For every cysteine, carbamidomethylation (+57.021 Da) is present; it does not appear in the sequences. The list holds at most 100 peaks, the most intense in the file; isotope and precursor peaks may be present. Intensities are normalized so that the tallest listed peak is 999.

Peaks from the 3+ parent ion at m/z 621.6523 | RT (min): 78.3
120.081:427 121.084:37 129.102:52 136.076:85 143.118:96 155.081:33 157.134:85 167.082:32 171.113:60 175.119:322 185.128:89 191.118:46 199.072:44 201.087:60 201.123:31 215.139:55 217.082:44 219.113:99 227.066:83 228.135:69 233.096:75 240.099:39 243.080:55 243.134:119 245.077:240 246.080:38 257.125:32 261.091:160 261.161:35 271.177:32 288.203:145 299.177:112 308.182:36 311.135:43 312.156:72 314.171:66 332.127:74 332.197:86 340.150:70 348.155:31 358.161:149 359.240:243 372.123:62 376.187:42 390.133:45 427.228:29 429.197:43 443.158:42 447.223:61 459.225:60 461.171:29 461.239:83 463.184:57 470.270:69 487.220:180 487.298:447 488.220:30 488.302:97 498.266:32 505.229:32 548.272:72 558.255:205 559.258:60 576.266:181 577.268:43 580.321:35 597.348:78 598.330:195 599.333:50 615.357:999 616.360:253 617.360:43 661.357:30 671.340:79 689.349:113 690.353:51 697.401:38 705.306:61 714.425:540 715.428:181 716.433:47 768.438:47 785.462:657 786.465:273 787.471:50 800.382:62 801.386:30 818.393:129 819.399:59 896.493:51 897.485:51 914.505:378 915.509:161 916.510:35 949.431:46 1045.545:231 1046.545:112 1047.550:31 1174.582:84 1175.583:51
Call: EDIFALEMEAVQQALR (confidence 90%)
Modified residues: none | Chemical formula: C81H131N21O27S | Precursor mass error: +5.7 ppm | Intensity explained: 91% | Precursor neutral mass: 1861.935 Da | Stretches of unproven order: E1-D2
Marked peaks: 615.357 -> y5; 785.462 -> y7; 714.425 -> y6; 487.298 -> y4; 120.081 -> imm. F; 914.505 -> y8; 175.119 -> y1; 786.465 -> y7 iso1; 616.360 -> y5 iso1; 359.240 -> y3; 245.077 -> b2; 1045.545 -> y9; 558.255 -> b5-H2O; 598.330 -> y5-NH3; 576.266 -> b5; 715.428 -> y6 iso1; 487.220 -> b4-H2O; 915.509 -> y8 iso1; 261.091 -> internal EM; 358.161 -> b3; 288.203 -> y2; 818.393 -> b7; 243.134 -> internal LE; 689.349 -> b6; 1046.545 -> y9 iso1; 219.113 -> internal FA; 488.302 -> y4 iso1; 143.118 -> internal AV-CO; 185.128 -> internal AL; 332.197 -> internal IFA; 157.134 -> internal AL-CO; 1174.582 -> y10; 461.239 -> internal FALE; 227.066 -> b2-H2O; 671.340 -> b6-H2O; 233.096 -> internal EM-CO; 332.127 -> internal MEA; 548.272 -> a5; 340.150 -> b3-H2O; 228.135 -> internal VQ; 470.270 -> y4-NH3; 314.171 -> internal ALE; 800.382 -> b7-H2O; 372.123 -> internal EME-H2O; 447.223 -> internal DIFA; 201.087 -> internal EA; 171.113 -> internal AV; 559.258 -> b5-H2O iso1; 819.399 -> b7 iso1; 243.080 -> internal EM-H2O; 215.139 -> internal LE-CO; 1175.583 -> y10 iso1; 897.485 -> y8-NH3; 896.493 -> y8-H2O; 690.353 -> b6 iso1; 787.471 -> y7 iso2; 599.333 -> y5-NH3 iso1; 716.433 -> y6 iso2; 768.438 -> y7-NH3; 949.431 -> b8; 191.118 -> internal FA-CO; 390.133 -> internal EME; 217.082 -> a2; 577.268 -> b5 iso1; 617.360 -> y5 iso2; 376.187 -> internal DIF; 246.080 -> b2 iso1; 697.401 -> y6-NH3; 121.084 -> imm. F iso1; 308.182 -> y5 2+; 261.161 -> internal IF; 916.510 -> y8 iso2; 271.177 -> y2-NH3; 505.229 -> b4; 257.125 -> internal QQ; 1047.550 -> y9 iso2; 801.386 -> b7-H2O iso1; 661.357 -> a6; 488.220 -> b4-H2O iso1; 427.228 -> internal AVQQ; 461.171 -> internal EMEA

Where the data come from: Digestion enzyme: trypsin. Fragmentation: HCD; instrument: Orbitrap Exploris 480.